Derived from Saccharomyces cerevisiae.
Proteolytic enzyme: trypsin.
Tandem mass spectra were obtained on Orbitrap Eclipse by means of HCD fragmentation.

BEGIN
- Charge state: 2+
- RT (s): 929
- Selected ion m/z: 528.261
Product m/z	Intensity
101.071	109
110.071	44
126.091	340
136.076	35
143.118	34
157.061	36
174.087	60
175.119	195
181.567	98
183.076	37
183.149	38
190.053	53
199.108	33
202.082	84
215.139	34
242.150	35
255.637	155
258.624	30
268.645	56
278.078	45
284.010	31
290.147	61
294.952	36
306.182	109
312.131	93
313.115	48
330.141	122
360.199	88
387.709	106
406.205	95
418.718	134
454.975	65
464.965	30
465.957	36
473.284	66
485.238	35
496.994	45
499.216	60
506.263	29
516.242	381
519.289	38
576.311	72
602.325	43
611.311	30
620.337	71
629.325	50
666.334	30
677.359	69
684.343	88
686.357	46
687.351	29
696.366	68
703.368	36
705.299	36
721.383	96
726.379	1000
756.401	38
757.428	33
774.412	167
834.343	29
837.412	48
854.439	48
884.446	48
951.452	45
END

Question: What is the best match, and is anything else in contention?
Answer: NSQPIPEDR
Confidence: high

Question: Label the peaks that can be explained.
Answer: 101.071: imm(Q), 174.087: a2, 175.119: y1, 202.082: b2, 258.624: y4^2, 290.147: y2, 312.131: b3-H2O, 313.115: b3-NH3, 330.141: b3, 418.718: y7-H2O^2, 499.216: y4-NH3, 516.242: y4, 611.311: y5-H2O, 629.325: y5, 726.379: y6, 837.412: y7-NH3, 854.439: y7

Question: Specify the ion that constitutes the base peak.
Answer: Peak at m/z 726.379, assigned y6: the last 6 residues (PIPEDR), charge 1+.

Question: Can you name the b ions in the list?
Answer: b2 and b3.

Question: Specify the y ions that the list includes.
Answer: y1, y2, y4, y5, y6 and y7.

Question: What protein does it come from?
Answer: Putative ATP-dependent RNA helicase ECM32 (ECM32, P32644), residues 284 to 292.